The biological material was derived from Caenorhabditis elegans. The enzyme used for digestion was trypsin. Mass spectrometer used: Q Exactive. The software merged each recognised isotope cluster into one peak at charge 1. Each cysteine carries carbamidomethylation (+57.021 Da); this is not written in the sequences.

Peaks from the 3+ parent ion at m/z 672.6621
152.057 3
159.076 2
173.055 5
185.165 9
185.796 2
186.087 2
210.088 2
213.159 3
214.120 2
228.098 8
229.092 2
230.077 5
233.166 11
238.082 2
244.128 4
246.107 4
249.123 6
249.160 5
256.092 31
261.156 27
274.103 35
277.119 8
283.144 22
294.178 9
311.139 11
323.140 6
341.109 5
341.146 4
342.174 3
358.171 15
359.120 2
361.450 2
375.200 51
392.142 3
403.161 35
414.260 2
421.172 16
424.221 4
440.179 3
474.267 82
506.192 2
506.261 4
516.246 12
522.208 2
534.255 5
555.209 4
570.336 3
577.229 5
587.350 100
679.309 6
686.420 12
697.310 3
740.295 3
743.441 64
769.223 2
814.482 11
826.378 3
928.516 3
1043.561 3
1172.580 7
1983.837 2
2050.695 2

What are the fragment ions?
261.156 (y2 +NK), 375.200 (y3 +N), 474.267 (y4 +V), 587.350 (y5 +I), 294.178 (y5 2+), 686.420 (y6 +V), 743.441 (y7 +G), 814.482 (y8 +A), 928.516 (y9 +N), 1172.580 (y11 +ED), 173.055 (b2 +DG), 274.103 (b3 +T), 421.172 (b4 +F), 534.255 (b5 +I), 244.128 (y2-NH3), 358.171 (y3-NH3), 256.092 (b3-H2O), 403.161 (b4-H2O), 516.246 (b5-H2O), 679.309 (b6-H2O), 826.378 (b7-H2O), 246.107 (a3), 506.261 (a5), 159.076 (internal-GT), 185.165 (internal-VI-CO), 186.087 (internal-NA), 213.159 (internal-VI), 214.120 (internal-VN), 229.092 (internal-NN), 230.077 (internal-DN), 249.123 (internal-TF), 277.119 (internal-FE), 283.144 (internal-YF-CO), 311.139 (internal-YF), 341.109 (internal-EDN-H2O), 359.120 (internal-EDN), 392.142 (internal-FED), 424.221 (internal-FIY), 440.179 (internal-YFE), 555.209 (internal-YFED)

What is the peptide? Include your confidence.
DGTFIYFEDNAGVIVNNK
P(correct): 99%

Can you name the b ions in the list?
b2, b3, b4 and b5.

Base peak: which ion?
The peak at m/z 587.350 is y5: the last 5 residues (IVNNK), charge 1+.